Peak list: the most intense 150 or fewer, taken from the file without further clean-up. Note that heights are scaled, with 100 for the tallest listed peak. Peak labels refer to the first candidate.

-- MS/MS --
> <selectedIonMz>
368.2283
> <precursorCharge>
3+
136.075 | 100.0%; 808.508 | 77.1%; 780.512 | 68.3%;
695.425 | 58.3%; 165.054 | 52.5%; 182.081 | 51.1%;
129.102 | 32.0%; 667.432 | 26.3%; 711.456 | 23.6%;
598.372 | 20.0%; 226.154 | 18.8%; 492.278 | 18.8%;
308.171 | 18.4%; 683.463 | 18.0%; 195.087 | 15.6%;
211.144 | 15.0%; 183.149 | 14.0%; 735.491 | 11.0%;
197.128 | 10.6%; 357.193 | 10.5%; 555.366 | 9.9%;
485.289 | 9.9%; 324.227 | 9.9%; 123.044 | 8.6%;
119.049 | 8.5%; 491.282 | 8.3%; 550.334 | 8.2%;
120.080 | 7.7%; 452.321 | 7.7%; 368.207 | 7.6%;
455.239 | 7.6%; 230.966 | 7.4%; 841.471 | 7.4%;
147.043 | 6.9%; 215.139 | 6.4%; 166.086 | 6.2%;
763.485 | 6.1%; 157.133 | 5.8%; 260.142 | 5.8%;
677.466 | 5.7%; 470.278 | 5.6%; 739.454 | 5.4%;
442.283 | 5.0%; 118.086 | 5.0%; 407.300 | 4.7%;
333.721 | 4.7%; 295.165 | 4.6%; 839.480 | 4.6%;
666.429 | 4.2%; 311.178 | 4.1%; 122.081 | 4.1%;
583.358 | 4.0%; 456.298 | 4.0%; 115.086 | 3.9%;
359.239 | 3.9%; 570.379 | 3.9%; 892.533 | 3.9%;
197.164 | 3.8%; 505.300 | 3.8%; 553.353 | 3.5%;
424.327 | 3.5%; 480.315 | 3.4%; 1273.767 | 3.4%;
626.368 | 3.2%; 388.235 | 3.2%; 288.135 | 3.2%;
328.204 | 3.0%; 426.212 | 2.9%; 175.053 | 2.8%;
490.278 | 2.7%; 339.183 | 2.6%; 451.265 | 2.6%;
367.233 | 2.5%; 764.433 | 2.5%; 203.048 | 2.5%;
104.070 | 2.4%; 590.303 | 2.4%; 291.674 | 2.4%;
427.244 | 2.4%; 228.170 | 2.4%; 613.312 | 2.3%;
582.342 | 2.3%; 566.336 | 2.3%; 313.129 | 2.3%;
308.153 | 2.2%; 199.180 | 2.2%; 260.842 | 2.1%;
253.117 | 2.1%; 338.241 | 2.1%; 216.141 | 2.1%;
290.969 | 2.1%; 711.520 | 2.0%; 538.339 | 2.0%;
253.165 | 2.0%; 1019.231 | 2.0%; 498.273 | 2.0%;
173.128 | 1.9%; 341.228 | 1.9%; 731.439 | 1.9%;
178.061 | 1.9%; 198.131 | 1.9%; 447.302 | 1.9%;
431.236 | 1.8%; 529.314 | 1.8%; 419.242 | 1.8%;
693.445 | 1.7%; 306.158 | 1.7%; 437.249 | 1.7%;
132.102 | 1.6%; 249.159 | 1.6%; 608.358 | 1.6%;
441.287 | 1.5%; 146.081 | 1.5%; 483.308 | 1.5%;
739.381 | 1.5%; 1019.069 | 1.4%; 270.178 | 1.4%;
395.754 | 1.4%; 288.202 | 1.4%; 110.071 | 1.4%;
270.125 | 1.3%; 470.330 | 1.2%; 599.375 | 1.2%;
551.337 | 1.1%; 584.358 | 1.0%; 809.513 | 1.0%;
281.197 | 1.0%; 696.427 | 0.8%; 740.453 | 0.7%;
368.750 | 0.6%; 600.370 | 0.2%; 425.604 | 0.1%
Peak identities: 182.081: y1 +Y; 295.165: y2 +L; 505.300: y4 +PL; 764.433: y6 +MK; 892.533: y7 +K; 211.144: b2 +LP; 470.278: b4 +KM; 598.372: b5 +K; 695.425: b6 +P; 808.508: b7 +L; 395.754: b7-H2O++; 183.149: a2; 442.283: a4; 570.379: a5; 667.432: a6; 780.512: a7; 324.227: int PLL; 357.193: int PKM; 388.235: int KMK; 452.321: int KPLL; 485.289: int PKMK; 582.342: int PKMKP; 136.075: imm Y; 599.375: b5 M+1; 696.427: b6 M+1; 809.513: b7 M+1
Best hit: LPKMKPLLY
Certainty: 0.99
Other contenders: none
Mods: none; Elemental formula: C54H91N11O11S; Theoretical neutral mass: 1101.6620 Da; Error: +0.9 ppm; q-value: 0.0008; Measured neutral mass: 1101.663 Da; Order not shown by the fragments: L1-P2

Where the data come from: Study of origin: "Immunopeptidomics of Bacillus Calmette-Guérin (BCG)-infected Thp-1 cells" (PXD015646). Conditions of this sample: organism: Homo sapiens infected with Mycobacterium bovis BCG; strain: THP-1; material: macrophage-like cells (PMA-differentiated); treatment: infection with BCG-GFP; extract: HLA class I-bound peptides (W6/32 immunoprecipitation); fraction: pooled odd HPLC fractions. The peptides under study were measured in the absence of a protease digestion step. Acquisition was done on Orbitrap Fusion Lumos.